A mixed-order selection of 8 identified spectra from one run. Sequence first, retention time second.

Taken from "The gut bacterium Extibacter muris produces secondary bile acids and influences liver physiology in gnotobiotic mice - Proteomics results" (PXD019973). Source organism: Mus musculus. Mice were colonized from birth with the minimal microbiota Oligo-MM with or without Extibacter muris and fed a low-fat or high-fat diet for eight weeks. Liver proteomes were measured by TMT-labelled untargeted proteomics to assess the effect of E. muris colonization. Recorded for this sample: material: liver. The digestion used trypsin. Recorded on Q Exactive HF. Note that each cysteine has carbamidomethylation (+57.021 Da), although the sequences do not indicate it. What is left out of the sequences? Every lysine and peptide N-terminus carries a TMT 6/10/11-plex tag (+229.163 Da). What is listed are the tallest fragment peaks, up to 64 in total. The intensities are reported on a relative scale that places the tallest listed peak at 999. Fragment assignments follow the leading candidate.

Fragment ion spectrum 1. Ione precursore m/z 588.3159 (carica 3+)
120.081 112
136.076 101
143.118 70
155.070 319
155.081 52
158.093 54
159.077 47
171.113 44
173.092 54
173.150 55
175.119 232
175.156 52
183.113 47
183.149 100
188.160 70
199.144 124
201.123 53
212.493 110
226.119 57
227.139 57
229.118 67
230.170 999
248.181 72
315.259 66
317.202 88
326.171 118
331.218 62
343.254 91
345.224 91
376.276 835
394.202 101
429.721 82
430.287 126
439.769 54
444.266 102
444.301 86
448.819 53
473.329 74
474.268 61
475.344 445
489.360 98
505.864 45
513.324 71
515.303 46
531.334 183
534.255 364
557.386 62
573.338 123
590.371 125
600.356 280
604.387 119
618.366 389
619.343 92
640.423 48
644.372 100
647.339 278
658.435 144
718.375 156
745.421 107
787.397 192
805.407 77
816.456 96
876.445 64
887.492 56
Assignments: 175.119 = y1, 345.224 = y3, 474.268 = y4, 573.338 = y5, 644.372 = y6, 745.421 = y7, 816.456 = y8, 887.492 = y9, 534.255 = b3, 647.339 = b4, 718.375 = b5, 805.407 = b6, 876.445 = b7, 158.093 = y1-NH3, 787.397 = b6-H2O, 619.343 = a4, 230.170 = tag ion
Suggested sequence: CSGIASAAATAVEVAR - very high, 98%
Eluted at 69.8 min

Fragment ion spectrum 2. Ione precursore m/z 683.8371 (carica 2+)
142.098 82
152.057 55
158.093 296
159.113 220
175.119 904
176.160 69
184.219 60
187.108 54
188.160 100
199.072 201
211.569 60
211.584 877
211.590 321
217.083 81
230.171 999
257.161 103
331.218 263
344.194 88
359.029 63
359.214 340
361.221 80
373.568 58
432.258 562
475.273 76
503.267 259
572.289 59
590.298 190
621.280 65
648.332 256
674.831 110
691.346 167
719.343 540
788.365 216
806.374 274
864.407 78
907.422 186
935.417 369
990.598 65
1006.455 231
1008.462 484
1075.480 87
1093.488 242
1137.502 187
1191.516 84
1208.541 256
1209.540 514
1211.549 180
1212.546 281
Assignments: 175.119 = y1, 361.221 = y3, 432.258 = y4, 648.332 = y6, 864.407 = y8, 1008.462 = y10, 359.214 = b1, 503.267 = b3, 590.298 = b4, 719.343 = b5, 806.374 = b6, 935.417 = b7, 1006.455 = b8, 1093.488 = b9, 158.093 = y1-NH3, 257.161 = y2-NH3, 344.194 = y3-NH3, 572.289 = b4-H2O, 788.365 = b6-H2O, 1075.480 = b9-H2O, 331.218 = a1, 475.273 = a3, 691.346 = a5, 907.422 = a7, 674.831 = prec-H2O++, 159.113 = internal-SV-CO, 187.108 = internal-SV, 199.072 = internal-SE-H2O, 217.083 = internal-SE, 230.171 = tag ion
Suggested sequence: EGSSESEASVR - very high, 99%
Eluted at 23.4 min

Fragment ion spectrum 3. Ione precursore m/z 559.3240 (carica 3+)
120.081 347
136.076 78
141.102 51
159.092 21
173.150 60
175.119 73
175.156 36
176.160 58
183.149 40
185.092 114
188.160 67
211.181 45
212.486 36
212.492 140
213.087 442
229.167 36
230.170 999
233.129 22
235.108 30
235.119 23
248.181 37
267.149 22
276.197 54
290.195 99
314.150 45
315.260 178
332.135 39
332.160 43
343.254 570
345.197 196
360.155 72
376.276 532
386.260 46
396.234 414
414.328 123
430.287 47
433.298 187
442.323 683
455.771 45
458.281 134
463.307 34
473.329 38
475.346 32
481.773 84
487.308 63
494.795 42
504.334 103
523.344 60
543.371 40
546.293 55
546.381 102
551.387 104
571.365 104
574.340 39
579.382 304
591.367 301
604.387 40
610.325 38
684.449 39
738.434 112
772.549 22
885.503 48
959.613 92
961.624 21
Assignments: 376.276 = y1, 504.334 = y2, 591.367 = y3, 738.434 = y4, 885.503 = y5, 343.254 = b1, 442.323 = b2, 579.382 = b3, 290.195 = b3++, 396.234 = b5++, 487.308 = y2-NH3, 574.340 = y3-NH3, 315.260 = a1, 414.328 = a2, 551.387 = a3, 185.092 = internal-PD-CO, 213.087 = internal-PD, 235.108 = internal-FS, 235.119 = internal-HP, 360.155 = internal-PDF, 120.081 = Imm-F, 230.170 = tag ion
Suggested sequence: LVHPDFFSQK - very high, 99%
Eluted at 69.8 min

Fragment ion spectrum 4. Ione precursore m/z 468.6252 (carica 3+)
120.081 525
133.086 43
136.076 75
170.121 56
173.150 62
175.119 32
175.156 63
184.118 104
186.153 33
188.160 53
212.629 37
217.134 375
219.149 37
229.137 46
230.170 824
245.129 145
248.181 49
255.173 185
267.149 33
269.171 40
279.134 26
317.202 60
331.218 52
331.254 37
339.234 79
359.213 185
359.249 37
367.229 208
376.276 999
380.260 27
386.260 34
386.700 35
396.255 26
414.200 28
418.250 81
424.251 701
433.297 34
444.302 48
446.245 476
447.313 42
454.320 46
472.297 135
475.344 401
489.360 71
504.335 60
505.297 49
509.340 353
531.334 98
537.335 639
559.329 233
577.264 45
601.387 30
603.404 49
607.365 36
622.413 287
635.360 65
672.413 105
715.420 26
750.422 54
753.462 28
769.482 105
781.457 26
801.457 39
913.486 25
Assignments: 376.276 = y1, 489.360 = y2, 603.404 = y3, 317.202 = b1, 446.245 = b2, 559.329 = b3, 672.413 = b4, 801.457 = b5, 359.249 = y1-NH3, 715.420 = y4-NH3, 418.250 = a2, 531.334 = a3, 230.170 = tag ion
Suggested sequence: SEILENIK - high, 90%
Likely also present: HGIPFFVK, 3+, precursor 468.29. Ions: 424.251 = b2, 475.344 = y2, 537.335 = b3, 622.413 = y3, 769.482 = y4, 781.457 = b5
Eluted at 68.4 min

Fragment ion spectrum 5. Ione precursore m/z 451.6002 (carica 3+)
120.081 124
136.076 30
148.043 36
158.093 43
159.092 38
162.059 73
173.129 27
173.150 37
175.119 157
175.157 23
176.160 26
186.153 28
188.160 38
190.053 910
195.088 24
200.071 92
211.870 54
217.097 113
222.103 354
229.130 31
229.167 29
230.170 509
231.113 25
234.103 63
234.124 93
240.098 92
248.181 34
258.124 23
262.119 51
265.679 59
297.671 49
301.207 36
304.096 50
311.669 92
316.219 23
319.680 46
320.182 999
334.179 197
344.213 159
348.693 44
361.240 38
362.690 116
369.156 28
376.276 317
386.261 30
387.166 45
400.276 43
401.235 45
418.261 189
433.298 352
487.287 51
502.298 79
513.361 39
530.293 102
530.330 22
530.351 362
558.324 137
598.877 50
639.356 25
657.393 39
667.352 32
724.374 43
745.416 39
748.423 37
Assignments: 376.276 = y1, 433.298 = y2, 530.351 = y3, 265.679 = y3++, 344.213 = b1, 530.293 = b2, 667.352 = b3, 334.179 = b3++, 724.374 = b4, 362.690 = b4++, 316.219 = a1, 502.298 = a2, 639.356 = a3, 159.092 = Imm-W, 230.170 = tag ion
Suggested sequence: NWHGVPGK - very high, 99%
Eluted at 44.8 min

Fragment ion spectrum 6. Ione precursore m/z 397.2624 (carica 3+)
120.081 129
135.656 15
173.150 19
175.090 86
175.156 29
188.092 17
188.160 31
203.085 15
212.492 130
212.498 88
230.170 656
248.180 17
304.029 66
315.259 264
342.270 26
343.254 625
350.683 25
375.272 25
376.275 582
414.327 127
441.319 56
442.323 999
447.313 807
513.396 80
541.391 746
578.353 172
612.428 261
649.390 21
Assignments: 376.275 = y1, 447.313 = y2, 578.353 = y3, 649.390 = y4, 343.254 = b1, 442.323 = b2, 541.391 = b3, 612.428 = b4, 315.259 = a1, 414.327 = a2, 513.396 = a3, 175.090 = internal-AM-CO, 203.085 = internal-AM, 230.170 = tag ion
Suggested sequence: IVVAMAK - very high, 99%
Eluted at 65.2 min

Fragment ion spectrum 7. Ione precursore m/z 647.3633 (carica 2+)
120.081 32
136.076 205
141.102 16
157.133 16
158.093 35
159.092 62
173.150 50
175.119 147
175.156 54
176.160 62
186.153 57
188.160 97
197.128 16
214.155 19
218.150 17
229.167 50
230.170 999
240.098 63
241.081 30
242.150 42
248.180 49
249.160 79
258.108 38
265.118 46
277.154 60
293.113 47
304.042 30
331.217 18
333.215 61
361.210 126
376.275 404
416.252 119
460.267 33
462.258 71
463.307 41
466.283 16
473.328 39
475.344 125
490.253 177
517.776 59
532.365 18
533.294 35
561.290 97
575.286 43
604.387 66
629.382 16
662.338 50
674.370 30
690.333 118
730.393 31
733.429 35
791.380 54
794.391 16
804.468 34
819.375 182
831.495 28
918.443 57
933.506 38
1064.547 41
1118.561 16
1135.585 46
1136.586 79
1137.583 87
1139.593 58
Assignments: 376.275 = y1, 475.344 = y2, 604.387 = y3, 733.429 = y4, 804.468 = y5, 933.506 = y6, 361.210 = b1, 490.253 = b2, 561.290 = b3, 690.333 = b4, 819.375 = b5, 918.443 = b6, 333.215 = a1, 462.258 = a2, 533.294 = a3, 662.338 = a4, 791.380 = a5, 230.170 = tag ion
Suggested sequence: MEAEEVK - high, 90%
Eluted at 46.0 min

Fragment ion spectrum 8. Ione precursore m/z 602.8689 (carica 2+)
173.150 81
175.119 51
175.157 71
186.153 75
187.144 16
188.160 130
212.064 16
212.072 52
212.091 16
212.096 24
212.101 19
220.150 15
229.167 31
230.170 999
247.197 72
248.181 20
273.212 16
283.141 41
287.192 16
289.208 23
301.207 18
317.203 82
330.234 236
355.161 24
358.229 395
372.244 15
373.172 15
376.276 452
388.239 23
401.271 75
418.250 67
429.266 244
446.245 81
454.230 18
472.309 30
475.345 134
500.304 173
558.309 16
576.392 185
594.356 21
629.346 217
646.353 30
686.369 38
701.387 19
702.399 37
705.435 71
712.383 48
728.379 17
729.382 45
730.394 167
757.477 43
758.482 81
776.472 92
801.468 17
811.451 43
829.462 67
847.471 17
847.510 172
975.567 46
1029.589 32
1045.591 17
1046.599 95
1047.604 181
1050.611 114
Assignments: 376.276 = y1, 475.345 = y2, 576.392 = y3, 705.435 = y4, 776.472 = y5, 847.510 = y6, 358.229 = b1, 429.266 = b2, 500.304 = b3, 629.346 = b4, 730.394 = b5, 829.462 = b6, 712.383 = b5-H2O, 811.451 = b6-H2O, 330.234 = a1, 401.271 = a2, 472.309 = a3, 702.399 = a5, 801.468 = a6, 594.356 = prec-NH3++, 373.172 = internal-AAET, 230.170 = tag ion
Suggested sequence: QAAETVK - very high, 99%
Eluted at 32.3 min